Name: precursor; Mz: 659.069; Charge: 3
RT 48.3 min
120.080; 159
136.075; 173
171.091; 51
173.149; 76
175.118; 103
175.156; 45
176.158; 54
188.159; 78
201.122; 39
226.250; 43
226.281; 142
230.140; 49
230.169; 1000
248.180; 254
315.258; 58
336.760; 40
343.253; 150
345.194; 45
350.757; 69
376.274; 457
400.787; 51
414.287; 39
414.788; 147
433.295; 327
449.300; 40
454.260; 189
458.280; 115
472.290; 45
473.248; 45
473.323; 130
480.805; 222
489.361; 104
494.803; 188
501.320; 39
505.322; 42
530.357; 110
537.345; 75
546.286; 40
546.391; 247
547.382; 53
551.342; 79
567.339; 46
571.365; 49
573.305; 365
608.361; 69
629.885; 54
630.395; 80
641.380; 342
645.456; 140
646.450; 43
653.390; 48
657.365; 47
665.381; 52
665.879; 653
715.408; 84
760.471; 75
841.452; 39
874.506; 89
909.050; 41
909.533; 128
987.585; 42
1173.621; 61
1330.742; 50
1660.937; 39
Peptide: (+229.16)-K(+229.16)LQC(+57.02)LNDVLGK(+229.16)
P(correct): 98%
Modifications: a TMT 6/10/11-plex tag on the N-terminus, a TMT 6/10/11-plex tag on K1, carbamidomethylation on C4 and a TMT 6/10/11-plex tag on K11
Chemical formula: C79[13C]12H158N19[15N]3O23S
Theoretical neutral mass: 1974.1905 Da
Matched intensity: 44%
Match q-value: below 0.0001
Protein match: ATPase family AAA domain-containing protein 5 (ATAD5, Q96QE3)
Protein positions: 769-779
Neutral mass: 1974.185 Da
Residues the ladder does not order: K1-L2
Ion assignments: 230.169 (intact tag), 350.757 (b2^2), 376.274 (y1), 414.788 (b3^2), 433.295 (y2), 494.803 (b4^2), 551.342 (b5^2), 608.361 (b6^2), 645.456 (y4), 653.390 (precursor-17^3), 657.365 (b7-17^2), 665.879 (b7^2), 715.408 (b8^2), 760.471 (y5), 874.506 (y6), 987.585 (y7), 1330.742 (b7)

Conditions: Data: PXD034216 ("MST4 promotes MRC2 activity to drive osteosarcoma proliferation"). The origin of the sample is Homo sapiens. Cleaved with trypsin. Instrument and fragmentation method: Orbitrap Fusion, HCD.